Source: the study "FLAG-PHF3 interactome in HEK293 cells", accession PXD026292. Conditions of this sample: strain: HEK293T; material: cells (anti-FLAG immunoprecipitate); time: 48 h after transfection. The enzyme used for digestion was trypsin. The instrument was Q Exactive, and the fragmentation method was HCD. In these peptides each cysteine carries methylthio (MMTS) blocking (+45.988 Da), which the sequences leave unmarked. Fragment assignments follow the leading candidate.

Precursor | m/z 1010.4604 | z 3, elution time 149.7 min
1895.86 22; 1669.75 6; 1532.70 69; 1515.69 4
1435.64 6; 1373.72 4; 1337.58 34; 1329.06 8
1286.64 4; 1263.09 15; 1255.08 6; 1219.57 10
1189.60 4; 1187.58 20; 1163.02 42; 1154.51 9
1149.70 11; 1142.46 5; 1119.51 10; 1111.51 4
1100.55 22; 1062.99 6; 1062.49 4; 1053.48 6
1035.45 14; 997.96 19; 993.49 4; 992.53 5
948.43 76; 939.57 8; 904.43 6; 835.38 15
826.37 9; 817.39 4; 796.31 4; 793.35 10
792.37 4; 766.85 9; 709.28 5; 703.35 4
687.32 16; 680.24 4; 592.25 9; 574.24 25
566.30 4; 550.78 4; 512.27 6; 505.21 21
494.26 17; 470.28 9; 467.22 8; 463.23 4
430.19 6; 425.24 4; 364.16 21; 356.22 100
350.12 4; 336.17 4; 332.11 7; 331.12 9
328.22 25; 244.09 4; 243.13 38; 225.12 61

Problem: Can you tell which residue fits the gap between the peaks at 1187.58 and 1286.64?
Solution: The separation is 99.06, consistent with valine (V) at residue mass 99.07.

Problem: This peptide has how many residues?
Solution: It has 26 residues.

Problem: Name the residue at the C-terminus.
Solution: R, arginine.

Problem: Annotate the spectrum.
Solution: 467.22 y3+ +YER, 566.30 y4+ +V, 703.35 y5+ +H, 817.39 y6+ +N, 904.43 y7+ +S, 1100.55 y9+ +PV, 550.78 y9++, 1187.58 y10+ +S, 1286.64 y11+ +V, 1435.64 y12+ +C, 1532.70 y13+ +P, 766.85 y13++, 1669.75 y14+ +H, 835.38 y14++, 1895.86 y16+ +PE, 948.43 y16++, 997.96 y17++ +V, 1062.49 y18++ +E, 1119.51 y19++ +N, 1163.02 y20++ +S, 1219.57 y21++ +I, 1263.09 y22++ +S, 1337.58 y23++ +C, 243.13 b2+ +[+42.0106]-SL, 356.22 b3+ +I, 505.21 b4+ +C, 592.25 b5+ +S, 792.37 b7+ +IS, 1035.45 b9+ +NE, 1515.69 y13-NH3+, 826.37 y14-H2O++, 1053.48 y18-H2O++, 1154.51 y20-NH3++, 1329.06 y23-NH3++, 225.12 b2-H2O+, 574.24 b5-H2O+, 687.32 b6-H2O+, 328.22 a3+, 244.09 NE internal, 331.12 SNE internal, 332.11 ICS-H2O internal, 350.12 ICS internal, 364.16 PEH internal, 430.19 SNEV internal, 463.23 VPEH internal, 709.28 PEHPCV internal, 1062.99 y18++ isotope

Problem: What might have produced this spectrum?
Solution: [+42.0106]-SLICSISNEVPEHPCVSPVSNHVYER [confident]